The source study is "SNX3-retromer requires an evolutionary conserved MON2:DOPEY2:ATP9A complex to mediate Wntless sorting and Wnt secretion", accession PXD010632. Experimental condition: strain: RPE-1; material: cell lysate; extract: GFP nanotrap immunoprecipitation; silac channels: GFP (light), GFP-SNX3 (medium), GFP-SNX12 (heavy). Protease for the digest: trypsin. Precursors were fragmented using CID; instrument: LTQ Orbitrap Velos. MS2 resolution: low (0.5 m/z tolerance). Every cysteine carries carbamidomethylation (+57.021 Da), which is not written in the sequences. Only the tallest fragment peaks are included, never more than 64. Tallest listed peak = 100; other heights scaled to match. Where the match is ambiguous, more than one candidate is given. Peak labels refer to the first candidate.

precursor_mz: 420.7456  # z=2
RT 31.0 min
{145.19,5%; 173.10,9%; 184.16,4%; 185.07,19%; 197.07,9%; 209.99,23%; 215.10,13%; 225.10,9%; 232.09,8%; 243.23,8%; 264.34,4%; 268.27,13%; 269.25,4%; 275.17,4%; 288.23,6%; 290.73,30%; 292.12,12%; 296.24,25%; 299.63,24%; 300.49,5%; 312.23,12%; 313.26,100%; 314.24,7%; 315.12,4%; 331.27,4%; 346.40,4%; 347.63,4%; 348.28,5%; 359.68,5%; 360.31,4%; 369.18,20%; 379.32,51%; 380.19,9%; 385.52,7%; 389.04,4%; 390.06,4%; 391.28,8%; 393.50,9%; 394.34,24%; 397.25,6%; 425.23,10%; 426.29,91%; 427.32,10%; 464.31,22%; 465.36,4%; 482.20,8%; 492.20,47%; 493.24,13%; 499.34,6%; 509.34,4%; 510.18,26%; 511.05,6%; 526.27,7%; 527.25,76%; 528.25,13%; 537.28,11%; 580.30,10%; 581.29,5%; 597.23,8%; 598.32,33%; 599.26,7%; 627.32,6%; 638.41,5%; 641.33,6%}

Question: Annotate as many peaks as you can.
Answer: y2 = 313.26 | y3 = 426.29 | y4 = 527.25 | y5 = 598.32 | b5-18 or y4-17 = 510.18 | y5^2+ = 299.63 | y1 = 185.07 | a2 = 215.10 | y3 M+1 = 427.32 | y5-18 = 580.30 | b2-18 = 225.10 | b2 = 243.23 | y5 M+1 = 599.26 | b4-18 = 397.25 | y4-18 = 509.34

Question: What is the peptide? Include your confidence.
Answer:
#1 ELATLQR[Label:13C(6)15N(4)] | 99%